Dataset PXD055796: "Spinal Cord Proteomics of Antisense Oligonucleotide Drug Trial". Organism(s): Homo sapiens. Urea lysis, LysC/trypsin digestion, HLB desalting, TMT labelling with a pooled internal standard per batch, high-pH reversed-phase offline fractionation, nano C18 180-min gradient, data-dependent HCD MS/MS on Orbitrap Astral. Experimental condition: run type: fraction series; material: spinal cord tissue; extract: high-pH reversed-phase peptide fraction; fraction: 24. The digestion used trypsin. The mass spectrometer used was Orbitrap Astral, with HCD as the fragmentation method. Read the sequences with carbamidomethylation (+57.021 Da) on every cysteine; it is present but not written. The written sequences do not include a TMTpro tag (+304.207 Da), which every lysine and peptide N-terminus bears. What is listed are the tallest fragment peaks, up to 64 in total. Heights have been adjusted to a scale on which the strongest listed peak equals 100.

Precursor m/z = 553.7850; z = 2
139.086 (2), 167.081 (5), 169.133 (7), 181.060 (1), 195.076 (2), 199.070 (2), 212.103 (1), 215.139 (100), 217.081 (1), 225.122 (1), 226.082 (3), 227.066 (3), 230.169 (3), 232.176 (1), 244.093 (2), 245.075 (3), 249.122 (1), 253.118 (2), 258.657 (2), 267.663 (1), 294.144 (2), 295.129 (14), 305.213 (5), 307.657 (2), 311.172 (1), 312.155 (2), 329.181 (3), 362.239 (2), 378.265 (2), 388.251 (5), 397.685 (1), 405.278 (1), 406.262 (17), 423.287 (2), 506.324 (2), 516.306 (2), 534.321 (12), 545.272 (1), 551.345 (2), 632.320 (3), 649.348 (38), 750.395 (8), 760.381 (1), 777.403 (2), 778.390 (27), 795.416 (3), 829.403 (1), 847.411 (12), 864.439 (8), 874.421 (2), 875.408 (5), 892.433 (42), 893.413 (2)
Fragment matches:
m/z 215.139: y2 +PV
m/z 329.181: y3 +N
m/z 406.262: b1 +T
m/z 534.321: b2 +Q
m/z 649.348: b3 +D
m/z 778.390: b4 +E
m/z 892.433: b5 +N
m/z 311.172: y3-H2O
m/z 312.155: y3-NH3
m/z 516.306: b2-H2O
m/z 632.320: b3-NH3
m/z 760.381: b4-H2O
m/z 874.421: b5-H2O
m/z 875.408: b5-NH3
m/z 378.265: a1
m/z 506.324: a2
m/z 750.395: a4
m/z 864.439: a5
m/z 545.272: precursor-NH3 2+
m/z 212.103: internal NP
m/z 217.081: internal DE-CO
m/z 227.066: internal DE-H2O
m/z 244.093: internal QD
m/z 245.075: internal DE
m/z 305.213: intact tag
ID: TQDENPV
Certainty: very likely, 95%
PTMs: only the fixed ones
Monoisotopic mass: 1105.5576 Da
Error: -2.0 ppm
Intensity explained: 78%
Backbone bonds with an ion: 5 of 6
Protein's organism: Homo sapiens
Precursor neutral mass: 1105.555 Da
Peptide ends: one end was not made by the enzyme